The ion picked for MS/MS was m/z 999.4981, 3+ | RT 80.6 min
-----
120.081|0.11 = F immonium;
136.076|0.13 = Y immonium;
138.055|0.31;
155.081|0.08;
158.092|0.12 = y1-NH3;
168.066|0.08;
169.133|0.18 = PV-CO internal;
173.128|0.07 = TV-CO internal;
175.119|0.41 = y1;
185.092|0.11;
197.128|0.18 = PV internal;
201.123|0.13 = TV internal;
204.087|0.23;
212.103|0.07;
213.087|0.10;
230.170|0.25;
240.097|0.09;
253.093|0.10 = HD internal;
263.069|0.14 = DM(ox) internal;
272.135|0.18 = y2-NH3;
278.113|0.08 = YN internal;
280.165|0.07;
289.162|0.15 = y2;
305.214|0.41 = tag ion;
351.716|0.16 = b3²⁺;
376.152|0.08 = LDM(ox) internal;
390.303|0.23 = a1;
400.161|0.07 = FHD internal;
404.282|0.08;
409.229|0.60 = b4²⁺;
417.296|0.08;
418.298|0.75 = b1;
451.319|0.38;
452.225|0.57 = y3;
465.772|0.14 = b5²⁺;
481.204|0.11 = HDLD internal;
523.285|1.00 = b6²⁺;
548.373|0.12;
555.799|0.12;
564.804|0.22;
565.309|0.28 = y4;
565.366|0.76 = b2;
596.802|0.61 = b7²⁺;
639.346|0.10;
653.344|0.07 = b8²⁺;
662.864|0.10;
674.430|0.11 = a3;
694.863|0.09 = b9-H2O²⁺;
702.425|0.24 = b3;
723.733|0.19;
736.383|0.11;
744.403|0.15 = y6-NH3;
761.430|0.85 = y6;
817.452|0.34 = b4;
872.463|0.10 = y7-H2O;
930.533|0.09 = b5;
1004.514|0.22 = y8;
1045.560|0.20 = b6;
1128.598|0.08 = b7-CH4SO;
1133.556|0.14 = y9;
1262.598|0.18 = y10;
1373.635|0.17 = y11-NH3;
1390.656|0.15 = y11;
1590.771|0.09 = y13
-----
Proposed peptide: (tmtpro)-IFHDLDM(ox)LTTVQEENEPVIYNR
Conf.: strong, 90%
Mods: a TMTpro tag on the N-terminus and oxidation on M7; Precursor error: -6.6 ppm; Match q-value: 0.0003; Stretches of unproven order: T10-V11, N15-E16, P17-V18

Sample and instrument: The sample was prepared from Rattus norvegicus. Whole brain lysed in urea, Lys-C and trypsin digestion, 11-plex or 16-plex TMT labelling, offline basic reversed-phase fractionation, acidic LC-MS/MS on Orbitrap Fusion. Sample conditions: material: whole brain. For digestion, trypsin was used. The mass spectrometer used was Orbitrap Fusion, with HCD as the fragmentation method.